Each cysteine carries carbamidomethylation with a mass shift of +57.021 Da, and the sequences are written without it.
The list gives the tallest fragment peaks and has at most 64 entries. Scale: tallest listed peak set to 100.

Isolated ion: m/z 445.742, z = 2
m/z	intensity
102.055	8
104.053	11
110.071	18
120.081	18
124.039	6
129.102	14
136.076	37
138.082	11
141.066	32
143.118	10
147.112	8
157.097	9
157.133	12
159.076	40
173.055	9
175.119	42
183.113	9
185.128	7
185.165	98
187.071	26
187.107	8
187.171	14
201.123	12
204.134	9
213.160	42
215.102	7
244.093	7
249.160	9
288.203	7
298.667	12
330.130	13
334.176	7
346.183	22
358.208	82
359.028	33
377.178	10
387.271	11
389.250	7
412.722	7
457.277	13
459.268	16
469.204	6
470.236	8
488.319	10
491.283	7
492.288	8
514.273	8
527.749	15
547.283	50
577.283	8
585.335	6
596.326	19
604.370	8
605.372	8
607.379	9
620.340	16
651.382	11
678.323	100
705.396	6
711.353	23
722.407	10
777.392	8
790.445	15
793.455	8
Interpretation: LVMGISDR
P(correct): 0.98
Next best: nothing close
PTMs: none | Matched intensity: 32% | Bonds covered: 5 of 7 | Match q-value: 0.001 | Protein's organism: Escherichia coli | Precursor neutral mass: 889.469 Da
Identified fragments:
- 175.119: y(1)
- 377.178: y(3)
- 547.283: y(5)
- 678.323: y(6)
- 777.392: y(7)
- 213.160: b(2)
- 185.165: a(2)
- 104.053: immonium M

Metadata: The sample originates from Escherichia coli. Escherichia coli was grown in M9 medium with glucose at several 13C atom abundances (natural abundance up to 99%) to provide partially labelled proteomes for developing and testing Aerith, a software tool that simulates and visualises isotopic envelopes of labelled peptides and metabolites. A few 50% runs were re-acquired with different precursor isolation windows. Sample details: material: cells; medium: M9 minimal medium with glucose; extract: TCA-acetone protein extract, FASP tryptic digest; treatment: 13C-glucose labelling; dose: 5% 13C atom abundance. The proteins underwent trypsin digestion. The instrument was Orbitrap Fusion, and the fragmentation method was HCD.